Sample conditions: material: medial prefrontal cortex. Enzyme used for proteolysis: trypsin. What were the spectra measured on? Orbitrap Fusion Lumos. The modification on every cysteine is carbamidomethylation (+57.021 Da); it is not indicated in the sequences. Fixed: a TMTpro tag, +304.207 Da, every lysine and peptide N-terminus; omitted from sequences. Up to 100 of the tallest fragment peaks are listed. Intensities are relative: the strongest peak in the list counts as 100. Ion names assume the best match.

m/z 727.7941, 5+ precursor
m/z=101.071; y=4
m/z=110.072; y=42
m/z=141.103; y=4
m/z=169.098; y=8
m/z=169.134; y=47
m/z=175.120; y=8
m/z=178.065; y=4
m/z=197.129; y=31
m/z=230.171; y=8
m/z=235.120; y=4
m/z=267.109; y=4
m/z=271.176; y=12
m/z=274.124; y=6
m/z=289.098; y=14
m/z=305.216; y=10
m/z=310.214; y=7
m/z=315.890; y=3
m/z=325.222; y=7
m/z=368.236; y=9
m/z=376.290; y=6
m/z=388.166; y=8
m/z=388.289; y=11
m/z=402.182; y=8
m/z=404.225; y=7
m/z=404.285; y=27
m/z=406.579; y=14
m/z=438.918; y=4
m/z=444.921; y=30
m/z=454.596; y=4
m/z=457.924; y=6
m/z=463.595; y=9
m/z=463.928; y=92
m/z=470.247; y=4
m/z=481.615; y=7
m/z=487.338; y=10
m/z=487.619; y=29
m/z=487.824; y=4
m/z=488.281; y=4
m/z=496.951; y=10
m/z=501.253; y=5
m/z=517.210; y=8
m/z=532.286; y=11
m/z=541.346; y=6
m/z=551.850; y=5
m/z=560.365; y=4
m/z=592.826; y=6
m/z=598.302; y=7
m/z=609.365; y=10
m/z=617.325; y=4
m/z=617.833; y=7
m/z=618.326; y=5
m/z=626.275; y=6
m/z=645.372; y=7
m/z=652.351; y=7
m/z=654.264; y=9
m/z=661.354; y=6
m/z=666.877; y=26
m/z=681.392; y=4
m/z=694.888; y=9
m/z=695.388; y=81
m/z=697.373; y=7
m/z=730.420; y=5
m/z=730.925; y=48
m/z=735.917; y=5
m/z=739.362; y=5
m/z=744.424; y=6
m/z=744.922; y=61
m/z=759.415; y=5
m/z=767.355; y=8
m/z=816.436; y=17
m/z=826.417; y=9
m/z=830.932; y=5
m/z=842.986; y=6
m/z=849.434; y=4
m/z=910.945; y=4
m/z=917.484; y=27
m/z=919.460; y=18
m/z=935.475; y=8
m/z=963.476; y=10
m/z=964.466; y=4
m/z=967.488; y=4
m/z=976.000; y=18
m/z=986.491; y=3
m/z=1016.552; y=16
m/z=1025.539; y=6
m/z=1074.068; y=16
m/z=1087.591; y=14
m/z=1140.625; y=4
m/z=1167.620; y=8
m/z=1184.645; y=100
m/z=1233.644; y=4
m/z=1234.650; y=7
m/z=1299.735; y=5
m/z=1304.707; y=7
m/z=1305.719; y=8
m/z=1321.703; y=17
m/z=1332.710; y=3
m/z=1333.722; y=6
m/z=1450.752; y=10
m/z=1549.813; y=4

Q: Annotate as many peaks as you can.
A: 175.120 y1 +R, 404.225 y3 +TQ, 532.286 y4 +Q, 645.372 y5 +L, 759.415 y6 +N, 816.436 y7 +G, 917.484 y8 +T, 1016.552 y9 +V, 1087.591 y10 +A, 1184.645 y11 +P, 592.826 y11++, 1321.703 y12 +H, 661.354 y12++, 1450.752 y13 +E, 1549.813 y14 +V, 919.460 y16++ +CQ, 976.000 y17++ +I, 1025.539 y18++ +V, 1074.068 y19++ +P, 404.285 b1 +V, 541.346 b2 +H, 271.176 b2++, 325.222 b3+++ +K, 551.850 b4++ +E, 368.236 b4+++, 609.365 b5++ +D, 406.579 b5+++, 666.877 b6++ +D, 444.921 b6+++, 695.388 b7++ +G, 463.928 b7+++, 744.922 b8++ +V, 496.951 b8+++, 842.986 b10++ +PV, 1167.620 y11-NH3, 652.351 y12-H2O++, 830.932 y15-NH3++, 910.945 y16-NH3++, 967.488 y17-NH3++, 735.917 b8-H2O++, 376.290 a1, 141.103 internal-PA-CO, 169.098 internal-PA, 169.134 internal-VP-CO, 197.129 internal-VP, 235.120 internal-HP, 267.109 internal-EH, 274.124 internal-IC, 289.098 internal-CQ, 310.214 internal-PVI, 388.166 internal-CQV, 402.182 internal-ICQ, 470.247 internal-PVIC, 501.253 internal-VICQ, 517.210 internal-CQVE, 598.302 internal-PVICQ, 697.373 internal-PVICQV, 101.071 immonium Q, 110.072 immonium H, 305.216 tag ion

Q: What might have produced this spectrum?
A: VHKEDDGVPVICQVEHPAVTGNLQTQR
Confidence: 99%

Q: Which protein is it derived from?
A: Cell adhesion molecule 1 (Cadm1, Q8R5M8), residues 212 to 238.

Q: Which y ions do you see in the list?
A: y1, y3, y4, y5, y6, y7, y8, y9, y10, y11, y12, y13, y14, y16, y17, y18 and y19.

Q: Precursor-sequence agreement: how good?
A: Expected m/z 727.7909; deviation +4.4 ppm.

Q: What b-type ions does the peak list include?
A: b1, b2, b3, b4, b5, b6, b7, b8 and b10.